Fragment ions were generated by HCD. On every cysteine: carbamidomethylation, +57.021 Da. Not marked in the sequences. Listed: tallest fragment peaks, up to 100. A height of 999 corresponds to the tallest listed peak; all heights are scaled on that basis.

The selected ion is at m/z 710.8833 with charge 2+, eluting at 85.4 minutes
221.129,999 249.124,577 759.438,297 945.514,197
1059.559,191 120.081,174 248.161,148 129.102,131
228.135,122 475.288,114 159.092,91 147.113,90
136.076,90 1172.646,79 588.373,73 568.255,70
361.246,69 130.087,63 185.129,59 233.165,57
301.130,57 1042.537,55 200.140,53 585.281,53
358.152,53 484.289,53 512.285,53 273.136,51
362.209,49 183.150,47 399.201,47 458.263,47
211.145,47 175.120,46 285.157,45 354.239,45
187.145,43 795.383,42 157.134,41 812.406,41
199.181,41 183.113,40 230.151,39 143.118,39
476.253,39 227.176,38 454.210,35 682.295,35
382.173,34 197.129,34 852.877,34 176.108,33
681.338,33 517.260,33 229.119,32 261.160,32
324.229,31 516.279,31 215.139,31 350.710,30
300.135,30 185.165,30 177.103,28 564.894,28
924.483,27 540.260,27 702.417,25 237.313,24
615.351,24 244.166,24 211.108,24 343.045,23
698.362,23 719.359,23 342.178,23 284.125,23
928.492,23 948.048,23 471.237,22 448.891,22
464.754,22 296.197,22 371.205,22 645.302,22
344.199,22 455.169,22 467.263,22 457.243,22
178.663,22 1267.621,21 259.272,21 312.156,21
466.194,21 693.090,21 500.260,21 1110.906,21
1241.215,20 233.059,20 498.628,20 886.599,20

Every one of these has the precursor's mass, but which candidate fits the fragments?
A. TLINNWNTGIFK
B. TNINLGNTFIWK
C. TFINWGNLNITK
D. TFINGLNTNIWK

Choice C (TFINWGNLNITK). The counts of b and y ions that match are 2 for A, 1 for B, 14 for C and 7 for D.

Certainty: confident, 99%
Assigned peaks:
a(2): 221.129
b(2): 249.124
y(7): 759.438
y(8): 945.514
y(9): 1059.559
imm. F: 120.081
y(2): 248.161
y(1)-H2O: 129.102
int. IN: 228.135
y(4): 475.288
imm. W: 159.092
y(1): 147.113
y(10): 1172.646
y(5): 588.373
y(3): 361.246
y(1)-NH3: 130.087
int. FI-CO: 233.165
int. NW: 301.130
y(9)-NH3: 1042.537
int. IN-CO: 200.140
int. NWG: 358.152
int. NW-CO: 273.136
b(3): 362.209
int. GNLN: 399.201
y(4)-NH3: 458.263
int. GNL: 285.157
int. IT-CO: 187.145
y(2)-H2O: 230.151
b(4): 476.253
int. IT-H2O: 197.129
int. FI: 261.160
int. IT: 215.139
y(6): 702.417
b(6): 719.359
int. NLN: 342.178
y(8)-NH3: 928.492
int. INWG: 471.237
y(8)-NH3^2: 464.754
b(5)-NH3: 645.302
b(3)-H2O: 344.199